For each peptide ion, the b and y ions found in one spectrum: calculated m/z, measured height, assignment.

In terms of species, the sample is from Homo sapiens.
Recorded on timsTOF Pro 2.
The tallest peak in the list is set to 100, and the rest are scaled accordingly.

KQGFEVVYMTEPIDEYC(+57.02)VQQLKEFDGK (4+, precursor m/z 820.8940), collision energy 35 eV
466.230  72 [y4]
546.788  98 [y9^2+]
590.293  61 [b5]
595.272  32 [y5]
596.322  25 [y10^2+]
676.337  32 [y11^2+]
723.367  40 [y6]
757.869  18 [y12^2+]
822.390  62 [y13^2+]
836.451  15 [y7]
879.904  43 [y14^2+]
936.446  35 [y15^2+]
964.510  33 [y8]
984.972  100 [y16^2+]
1049.494  47 [y17^2+]
1092.568  25 [y9]
1100.017  42 [y18^2+]
1183.582  42 [b10]
1191.637  35 [y10]
1223.059  50 [b20^2+]
1351.667  17 [y11]

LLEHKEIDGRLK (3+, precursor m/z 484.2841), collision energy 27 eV
227.175  35 [b2]
260.197  11 [y2]
375.711  41 [b6^2+]
473.319  29 [y4]
479.788  35 [y8^2+]
548.317  100 [y9^2+]
588.346  21 [y5]
596.328  42 [b10^2+]
612.838  80 [y10^2+]
621.372  22 [b5]
652.870  33 [b11^2+]
669.380  33 [y11^2+]
701.430  23 [y6]
750.414  12 [b6]
830.473  34 [y7]
958.568  19 [y8]
978.525  18 [b8]
1095.627  36 [y9]

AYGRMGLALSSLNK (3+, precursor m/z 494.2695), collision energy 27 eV
292.129  33 [b3]
331.198  51 [y6^2+]
374.240  82 [y3]
375.192  60 [b7^2+]
410.710  44 [b8^2+]
448.230  28 [b4]
461.272  42 [y4]
548.304  70 [y5]
610.826  16 [b12^2+]
623.850  100 [y12^2+]
636.292  39 [b6]
661.388  57 [y6]
705.382  61 [y13^2+]
732.425  27 [y7]
749.376  80 [b7]
820.413  50 [b8]
902.531  3 [y9]
933.497  25 [b9]
1107.562  3 [b11]

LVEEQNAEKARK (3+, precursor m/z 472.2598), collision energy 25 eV
537.289  54 [y9^2+]
601.810  100 [y10^2+]
631.389  28 [y5]
651.344  24 [y11^2+]
702.426  17 [y6]
816.469  42 [y7]
1073.570  27 [y9]

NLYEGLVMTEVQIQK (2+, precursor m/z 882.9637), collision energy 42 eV
228.134  57 [b2]
275.171  44 [y2]
388.255  51 [y3]
391.198  51 [b3]
516.314  89 [y4]
520.240  100 [b4]
577.262  5 [b5]
615.382  51 [y5]
690.346  60 [b6]
744.425  41 [y6]
789.414  81 [b7]
845.473  63 [y7]
920.455  36 [b8]
976.513  76 [y8]
1021.502  34 [b9]
1075.582  88 [y9]
1150.545  28 [b10]
1188.666  23 [y10]
1245.687  14 [y11]
1249.613  9 [b11]
1374.730  41 [y12]
1377.672  36 [b12]
1490.756  21 [b13]
1537.793  18 [y13]
1618.815  10 [b14]

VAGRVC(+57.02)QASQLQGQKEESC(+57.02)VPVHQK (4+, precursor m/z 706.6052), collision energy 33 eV
384.235  40 [b4]
412.230  69 [y3]
421.719  18 [b8^2+]
465.235  100 [b9^2+]
483.304  43 [b5]
511.299  31 [y4]
529.264  82 [b10^2+]
608.352  38 [y5]
643.334  53 [b6]
649.835  80 [b12^2+]
707.420  92 [y6]
763.375  43 [y13^2+]
771.393  73 [b7]
827.404  72 [y14^2+]
842.430  57 [b8]
867.451  57 [y7]
883.946  94 [y15^2+]
929.462  46 [b9]
935.465  82 [b17^2+]
947.976  72 [y16^2+]
954.483  39 [y8]
978.981  87 [b18^2+]
991.492  78 [y17^2+]
1057.521  30 [b10]
1058.997  75 [b19^2+]
1170.605  7 [b11]

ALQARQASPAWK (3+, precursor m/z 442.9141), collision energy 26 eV
313.187  56 [b3]
333.192  56 [y2]
370.214  37 [b7^2+]
404.229  41 [y3]
472.259  51 [y8^2+]
501.282  28 [y4]
507.778  62 [y9^2+]
540.325  56 [b5]
571.807  100 [y10^2+]
588.314  39 [y5]
628.349  58 [y11^2+]
659.351  60 [y6]
668.384  38 [b6]
739.421  29 [b7]
787.410  16 [y7]
923.506  58 [b9]
943.511  35 [y8]
1014.548  22 [y9]

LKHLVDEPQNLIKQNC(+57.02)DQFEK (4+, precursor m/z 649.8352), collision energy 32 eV
296.202  45 [b5^2+]
353.716  94 [b6^2+]
379.245  43 [b3]
423.224  44 [y3]
466.764  61 [b8^2+]
492.329  58 [b4]
551.282  37 [y4]
587.814  12 [b10^2+]
591.398  32 [b5]
598.772  82 [y9^2+]
655.314  67 [y10^2+]
666.309  63 [y5]
700.898  40 [b12^2+]
706.425  43 [b6]
711.856  56 [y11^2+]
764.946  46 [b13^2+]
768.877  100 [y12^2+]
832.907  44 [y13^2+]
835.467  42 [b7]
881.433  99 [y14^2+]
940.383  65 [y7]
1003.468  62 [y16^2+]
1060.579  48 [b9]
1068.442  42 [y8]
1196.536  36 [y9]

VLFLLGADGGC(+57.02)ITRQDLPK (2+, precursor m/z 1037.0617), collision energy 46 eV
357.250  49 [y3]
360.228  53 [b3]
473.312  58 [b4]
586.396  24 [b5]
643.418  99 [b6]
857.484  57 [y7]
1130.599  100 [y9]
1216.639  59 [b12]
1244.642  28 [y11]
1359.669  37 [y12]
1487.727  50 [y14]
1600.811  58 [y15]

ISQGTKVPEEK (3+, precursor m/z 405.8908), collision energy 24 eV
276.155  46 [y2]
365.211  41 [y6^2+]
406.237  73 [b8^2+]
444.245  48 [y8^2+]
502.251  41 [y4]
508.275  63 [y9^2+]
551.791  100 [y10^2+]
601.319  40 [y5]
615.346  33 [b6]
714.414  21 [b7]
729.414  26 [y6]
830.462  6 [y7]
887.483  29 [y8]